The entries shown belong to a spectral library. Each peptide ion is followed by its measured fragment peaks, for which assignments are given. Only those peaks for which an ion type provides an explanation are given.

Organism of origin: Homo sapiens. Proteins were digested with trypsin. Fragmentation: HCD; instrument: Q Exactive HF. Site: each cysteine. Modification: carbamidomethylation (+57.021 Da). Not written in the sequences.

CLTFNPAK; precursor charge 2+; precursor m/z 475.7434
120.0810 28 immonium F
129.1023 43 y(1)-H2O
130.0864 21 y(1)-NH3
133.0433 18 a(1)
147.1127 35 y(1)
212.1029 7 internal NP
218.1495 7 y(2)
246.1269 100 a(2)
274.1220 12 b(2)
315.2022 54 y(3)
363.1679 7 internal TFN
375.1717 6 b(3)
412.2208 9 y(4)-NH3
429.2452 15 y(4)
466.7395 9 precursor-H2O^2+
576.3154 15 y(5)
618.2739 10 b(5)-H2O
677.3615 60 y(6)
790.4461 9 y(7)
Confidence in the match: 0.99